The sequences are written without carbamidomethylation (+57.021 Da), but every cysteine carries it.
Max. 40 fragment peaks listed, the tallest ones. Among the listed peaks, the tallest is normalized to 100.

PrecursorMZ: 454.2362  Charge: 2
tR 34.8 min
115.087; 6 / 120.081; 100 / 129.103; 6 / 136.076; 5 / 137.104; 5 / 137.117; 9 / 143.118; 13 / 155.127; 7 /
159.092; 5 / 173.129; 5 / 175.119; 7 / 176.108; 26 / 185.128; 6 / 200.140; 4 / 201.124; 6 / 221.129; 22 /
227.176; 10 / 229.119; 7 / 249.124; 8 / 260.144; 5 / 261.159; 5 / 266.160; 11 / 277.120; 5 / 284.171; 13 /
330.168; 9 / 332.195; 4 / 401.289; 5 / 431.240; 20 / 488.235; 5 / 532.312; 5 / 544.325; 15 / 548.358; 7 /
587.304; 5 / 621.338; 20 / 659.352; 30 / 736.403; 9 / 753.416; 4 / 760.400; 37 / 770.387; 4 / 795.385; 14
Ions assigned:
ion	m/z
y_1	155.127
y_2	284.171
y_3	431.240
y_4	544.325
y_5	659.352
y_6	760.400
b_2	249.124
y_1-H2O	137.117
y_2-H2O	266.160
a_2	221.129
DL-CO internal	201.124
DL internal	229.119
LF internal	261.159
FE internal	277.120
TDL internal	330.168
imm F	120.081
Candidate sequences:
#1 FTDLFEK[+8.0142]: 99%
PTMs: a heavy SILAC label on K7
Molecular formula: C37[13C]6H62N6[15N]2O13
Mass error: +0.0 ppm
Intensity explained: 62%
Neutral mass: 906.458 Da
Stretches of unproven order: none

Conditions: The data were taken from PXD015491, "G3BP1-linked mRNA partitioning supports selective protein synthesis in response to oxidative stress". Sample organism: Homo sapiens. SILAC (13C6-Arg, D4-Lys); APEX-G3BP1 or empty-vector APEX biotin-tyramide/H2O2 proximity labelling; streptavidin bead pull-down; light and heavy pull-downs mixed; Orbitrap Fusion Lumos LC-MS/MS. Recorded for this sample: strain: PC-3; material: cells; extract: streptavidin pull-down of APEX-biotinylated proteins; silac mix: light empty-vector APEX control and heavy APEX-G3BP1. Digestion protease: trypsin. Note that the data were acquired on Orbitrap Fusion Lumos with HCD fragmentation.